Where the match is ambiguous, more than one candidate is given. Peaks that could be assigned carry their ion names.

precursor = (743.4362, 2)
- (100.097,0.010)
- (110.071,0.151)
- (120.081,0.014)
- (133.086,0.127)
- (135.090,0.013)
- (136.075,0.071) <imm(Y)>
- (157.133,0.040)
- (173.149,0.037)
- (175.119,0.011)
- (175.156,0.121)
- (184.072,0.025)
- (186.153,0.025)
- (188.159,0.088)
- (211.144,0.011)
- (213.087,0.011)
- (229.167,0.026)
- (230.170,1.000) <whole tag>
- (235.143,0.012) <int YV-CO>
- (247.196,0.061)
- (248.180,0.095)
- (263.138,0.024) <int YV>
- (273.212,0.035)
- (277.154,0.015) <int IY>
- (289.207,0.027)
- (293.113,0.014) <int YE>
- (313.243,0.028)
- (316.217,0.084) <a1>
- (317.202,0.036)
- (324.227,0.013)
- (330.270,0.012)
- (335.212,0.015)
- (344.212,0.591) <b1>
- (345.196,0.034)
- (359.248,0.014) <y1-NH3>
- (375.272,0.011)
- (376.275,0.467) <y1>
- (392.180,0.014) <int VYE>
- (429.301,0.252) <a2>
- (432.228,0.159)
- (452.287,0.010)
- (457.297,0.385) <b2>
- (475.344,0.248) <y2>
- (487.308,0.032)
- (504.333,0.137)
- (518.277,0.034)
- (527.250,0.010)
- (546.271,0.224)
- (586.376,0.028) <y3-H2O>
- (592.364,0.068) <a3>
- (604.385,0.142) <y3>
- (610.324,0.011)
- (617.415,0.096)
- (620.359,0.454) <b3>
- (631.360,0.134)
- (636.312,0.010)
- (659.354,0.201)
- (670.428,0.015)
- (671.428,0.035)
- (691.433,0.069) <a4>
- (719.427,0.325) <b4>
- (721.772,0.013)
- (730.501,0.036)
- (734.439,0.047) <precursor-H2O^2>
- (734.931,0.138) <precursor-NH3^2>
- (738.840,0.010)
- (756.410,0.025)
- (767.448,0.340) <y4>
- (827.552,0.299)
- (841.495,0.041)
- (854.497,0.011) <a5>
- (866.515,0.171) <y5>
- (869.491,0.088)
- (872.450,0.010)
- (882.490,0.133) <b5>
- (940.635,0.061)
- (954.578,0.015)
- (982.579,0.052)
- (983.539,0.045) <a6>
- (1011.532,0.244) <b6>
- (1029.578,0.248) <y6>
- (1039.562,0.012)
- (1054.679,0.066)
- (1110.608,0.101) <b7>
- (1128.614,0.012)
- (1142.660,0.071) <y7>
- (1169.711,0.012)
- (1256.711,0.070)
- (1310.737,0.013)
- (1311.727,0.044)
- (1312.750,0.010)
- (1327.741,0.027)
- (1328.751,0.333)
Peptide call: [TMT6plex]-NIYVYEVK[TMT6plex] - firm
Modified residues: a TMT 6/10/11-plex tag on the N-terminus and a TMT 6/10/11-plex tag on K8; Formula: C65[13C]8H114N12[15N]2O18; Theoretical neutral mass: 1484.8645 Da; Bond coverage: 7 of 7; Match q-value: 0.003; Protein: Activated protein kinase C receptor (RACK, Q7YST8); Residues: 312-319; Species: Plasmodium falciparum; Observed mass: 1484.858 Da; Order not shown by the fragments: none

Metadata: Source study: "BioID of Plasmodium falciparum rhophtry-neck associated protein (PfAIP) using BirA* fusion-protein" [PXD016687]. Sample source (organism): Plasmodium falciparum. Conditions of this sample: material: schizont-infected erythrocytes; genotype: PfAIP-2xFKBP-GFP with mCherry-FRB-BirA* ligase; extract: streptavidin enrichment of biotinylated proteins; method: TMT labelling, nanoLC-MS/MS Q Exactive Plus, positive DDA; mixed samples: rapalog-treated and untreated. The proteins underwent trypsin digestion.